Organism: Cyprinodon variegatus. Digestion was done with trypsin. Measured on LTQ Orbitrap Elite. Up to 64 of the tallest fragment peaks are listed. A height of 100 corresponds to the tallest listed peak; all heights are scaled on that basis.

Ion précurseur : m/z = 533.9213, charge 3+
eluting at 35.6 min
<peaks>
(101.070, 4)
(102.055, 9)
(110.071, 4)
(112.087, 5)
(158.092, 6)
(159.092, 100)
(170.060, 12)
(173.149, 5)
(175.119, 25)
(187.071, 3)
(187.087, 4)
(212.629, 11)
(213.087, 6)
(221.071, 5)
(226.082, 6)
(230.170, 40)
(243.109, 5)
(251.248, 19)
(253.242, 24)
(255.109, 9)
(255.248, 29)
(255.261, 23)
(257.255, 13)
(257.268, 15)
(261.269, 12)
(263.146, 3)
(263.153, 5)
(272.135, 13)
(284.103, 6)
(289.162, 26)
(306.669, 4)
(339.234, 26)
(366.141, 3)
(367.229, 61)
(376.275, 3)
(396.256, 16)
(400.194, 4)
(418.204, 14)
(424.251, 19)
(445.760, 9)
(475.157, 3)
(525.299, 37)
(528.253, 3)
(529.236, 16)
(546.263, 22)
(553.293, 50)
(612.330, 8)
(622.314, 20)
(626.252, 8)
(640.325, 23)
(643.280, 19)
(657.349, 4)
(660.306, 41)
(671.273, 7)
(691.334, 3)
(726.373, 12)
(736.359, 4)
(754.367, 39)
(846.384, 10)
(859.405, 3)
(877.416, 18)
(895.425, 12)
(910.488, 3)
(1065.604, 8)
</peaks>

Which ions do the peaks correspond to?
y1 (175.12); y2 (289.16); y3 (418.20); y4 (546.26); y5 (660.31); y6 (846.38); b1 (367.23); b2 (424.25); b2++ (212.63); b3 (553.29); b4 (640.33); b5 (754.37); y1-NH3 (158.09); y2-NH3 (272.14); y3-H2O (400.19); y4-H2O (528.25); y4-NH3 (529.24); y5-NH3 (643.28); b4-H2O (622.31); b5-H2O (736.36); a1 (339.23); a2 (396.26); a3 (525.30); a4 (612.33); a5 (726.37); internal-GE (187.07); internal-NQ (243.11); imm. Q (101.07); imm. E (102.06); imm. H (110.07); imm. R-NH3 (112.09); imm. W (159.09); cleaved tag (230.17)

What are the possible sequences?
(+229.16)-HGESNWNQENR, 99%

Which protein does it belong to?
Phosphoglycerate mutase (A0A3Q2CZN2), residues 10 to 20.